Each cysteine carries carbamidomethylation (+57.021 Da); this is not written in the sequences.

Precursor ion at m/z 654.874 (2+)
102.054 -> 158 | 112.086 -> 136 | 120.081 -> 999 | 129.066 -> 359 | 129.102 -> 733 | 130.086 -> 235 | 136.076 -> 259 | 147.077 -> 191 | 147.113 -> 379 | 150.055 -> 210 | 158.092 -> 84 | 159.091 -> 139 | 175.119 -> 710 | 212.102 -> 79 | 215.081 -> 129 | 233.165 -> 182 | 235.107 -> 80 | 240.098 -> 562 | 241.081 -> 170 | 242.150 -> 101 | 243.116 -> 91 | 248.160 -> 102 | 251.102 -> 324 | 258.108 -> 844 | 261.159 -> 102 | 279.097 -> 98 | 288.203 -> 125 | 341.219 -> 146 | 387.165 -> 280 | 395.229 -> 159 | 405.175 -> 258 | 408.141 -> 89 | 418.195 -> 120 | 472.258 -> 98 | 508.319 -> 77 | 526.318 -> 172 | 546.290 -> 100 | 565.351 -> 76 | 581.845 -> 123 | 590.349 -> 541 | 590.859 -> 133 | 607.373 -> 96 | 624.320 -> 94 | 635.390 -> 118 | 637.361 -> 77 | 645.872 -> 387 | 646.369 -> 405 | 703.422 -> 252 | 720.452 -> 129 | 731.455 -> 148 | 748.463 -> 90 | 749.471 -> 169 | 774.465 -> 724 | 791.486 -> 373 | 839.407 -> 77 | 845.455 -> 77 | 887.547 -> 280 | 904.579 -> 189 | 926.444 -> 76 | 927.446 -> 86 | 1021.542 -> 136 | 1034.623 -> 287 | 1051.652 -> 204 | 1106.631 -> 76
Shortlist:
  EQFIALYRLR (99%)
Molecular formula: C61H97N17O15; Calculated mass: 1307.7350 Da; Bond coverage: 8 of 9; Observed mass: 1307.733 Da
Fragment matches: a1 (102.054), immonium R-NH3 (112.086), immonium F (120.081), immonium Y (136.076), y1-NH3 (158.092), y1 (175.119), internal-FI-CO (233.165), b2-H2O (240.098), b2-NH3 (241.081), b2 (258.108), internal-FI (261.159), y2 (288.203), b3-H2O (387.165), b3 (405.175), y8^2+ (526.318), y9-NH3^2+ (581.845), y9^2+ (590.349), y4 (607.373), parent-H2O^2+ (645.872), parent-NH3^2+ (646.369), y5-NH3 (703.422), y5 (720.452), y6-NH3 (774.465), y6 (791.486), y7-NH3 (887.547), y7 (904.579), b8 (1021.542), y8-NH3 (1034.623), y8 (1051.652)

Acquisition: Experimental condition: run type: standard. Precursors were fragmented using HCD. Material: synthetic peptides.